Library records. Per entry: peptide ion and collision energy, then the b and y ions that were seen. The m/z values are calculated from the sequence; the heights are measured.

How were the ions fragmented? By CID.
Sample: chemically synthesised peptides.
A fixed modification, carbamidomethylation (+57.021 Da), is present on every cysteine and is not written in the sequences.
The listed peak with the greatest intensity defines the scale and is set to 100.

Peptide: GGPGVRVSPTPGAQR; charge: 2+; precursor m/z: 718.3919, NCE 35
212.103|1 b3
269.124|11 b4
303.178|4 y2
312.185|1 b7 2+
355.701|3 b8 2+
363.698|2 y7 2+
368.193|16 b5
374.215|4 y3
404.227|1 b9 2+
407.214|2 y8 2+
431.236|2 y4
503.277|1 b11 2+
524.294|36 b6
528.289|55 y5
531.788|4 b12 2+
534.799|6 y10 2+
584.333|6 y11 2+
612.844|6 y12 2+
623.362|17 b7
629.337|5 y6
631.336|13 b14 2+
661.370|30 y13 2+
710.394|81 b8
726.389|47 y7
807.447|3 b9
813.421|92 y8
908.495|100 b10
912.490|85 y9
1005.548|2 b11
1062.569|10 b12
1068.591|2 y10
1133.606|31 b13
1167.659|1 y11
1224.681|1 y12
1261.665|47 b14
1321.734|1 y13

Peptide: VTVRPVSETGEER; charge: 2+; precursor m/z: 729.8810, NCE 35
300.192|1 b3
304.162|52 y2
370.227|9 b7 2+
433.204|2 y3
434.748|2 b8 2+
456.293|37 b4
485.272|4 b9 2+
490.226|6 y4
502.238|25 y9 2+
553.346|3 b5
578.304|3 b11 2+
580.289|10 y10 2+
591.273|50 y5
629.823|13 y11 2+
642.825|7 b12 2+
652.414|15 b6
680.347|9 y12 2+
739.446|4 b7
807.348|11 y7
868.489|45 b8
906.416|5 y8
969.536|11 b9
1003.469|88 y9
1026.558|12 b10
1155.600|100 b11
1159.570|4 y10
1258.639|2 y11
1284.643|31 b12

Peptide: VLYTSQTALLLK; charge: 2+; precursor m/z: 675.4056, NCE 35
213.160|15 b2
260.197|33 y2
373.281|35 y3
376.223|14 b3
437.274|2 y8 2+
477.271|15 b4
486.365|23 y4
557.402|19 y5
564.303|8 b5
569.329|90 y10 2+
625.871|10 y11 2+
658.450|36 y6
692.361|11 b6
786.508|28 y7
793.409|7 b7
864.446|12 b8
873.540|54 y8
974.588|62 y9
977.530|27 b9
1090.614|39 b10
1137.651|100 y10
1203.698|28 b11
1250.735|1 y11

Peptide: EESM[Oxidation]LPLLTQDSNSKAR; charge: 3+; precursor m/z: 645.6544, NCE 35
231.145|1 y4 2+
246.156|1 y2
259.092|1 b2
288.167|1 y5 2+
331.683|1 y6 2+
346.124|1 b3
374.251|1 y3
389.196|1 y7 2+
453.225|3 y8 2+
461.283|1 y4
493.160|1 b4
503.749|16 y9 2+
560.291|47 y10 2+
575.326|1 y5
606.244|2 b5
616.833|5 y11 2+
662.358|1 y6
665.360|100 y12 2+
721.902|45 y13 2+
777.385|2 y7
795.419|5 y14 2+
816.381|1 b7
838.935|20 y15 2+
845.404|2 b15 2+
880.922|1 b16 2+
905.444|1 y8
929.465|1 b8
1006.491|1 y9
1030.513|1 b9
1119.575|1 y10
1158.571|1 b10
1273.598|1 b11
1329.712|1 y12
1442.796|1 y13

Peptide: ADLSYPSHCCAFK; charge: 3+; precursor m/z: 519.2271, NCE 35
147.113|1 y1
183.113|1 y3 2+
187.071|8 b2
263.128|1 y4 2+
294.181|1 y2
300.155|6 b3
343.143|1 y5 2+
365.218|1 y3
387.187|4 b4
411.673|2 y6 2+
436.201|1 b8 2+
455.189|2 y7 2+
503.715|15 y8 2+
525.249|1 y4
550.251|2 b5
585.247|44 y9 2+
628.763|84 y10 2+
631.750|1 b11 2+
647.304|1 b6
685.280|100 y5
685.305|100 y11 2+
705.284|1 b12 2+
734.336|1 b7
742.818|11 y12 2+
822.339|1 y6
871.394|1 b8
909.371|1 y7
1006.423|1 y8
1191.456|1 b10